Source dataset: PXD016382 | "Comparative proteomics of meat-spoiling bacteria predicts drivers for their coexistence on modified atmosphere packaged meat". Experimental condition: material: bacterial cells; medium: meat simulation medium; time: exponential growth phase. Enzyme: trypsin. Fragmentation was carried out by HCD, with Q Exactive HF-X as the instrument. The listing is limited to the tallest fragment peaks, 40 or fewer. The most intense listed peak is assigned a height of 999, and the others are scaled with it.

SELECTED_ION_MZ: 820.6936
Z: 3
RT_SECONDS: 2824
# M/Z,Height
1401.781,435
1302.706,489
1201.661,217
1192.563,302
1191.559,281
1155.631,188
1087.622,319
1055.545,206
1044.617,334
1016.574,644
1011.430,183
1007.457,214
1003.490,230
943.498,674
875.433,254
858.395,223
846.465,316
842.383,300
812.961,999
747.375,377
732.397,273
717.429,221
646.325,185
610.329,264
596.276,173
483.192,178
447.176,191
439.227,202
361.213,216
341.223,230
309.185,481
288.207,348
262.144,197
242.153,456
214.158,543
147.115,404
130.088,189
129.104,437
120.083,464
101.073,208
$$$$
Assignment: C(+39.99)GFVGC(+57.02)IHGDNQNHDLVDYEK, probability 0.35
Measured neutral mass: 2459.059 Da
Fragment assignments:
mz,ion
101.073,Q immonium
120.083,F immonium
129.104,y_1-H2O
130.088,y_1-NH3
147.115,y_1
439.227,y_3
447.176,b_4
842.383,y_14²⁺
1007.457,y_17²⁺
1011.430,b_18²⁺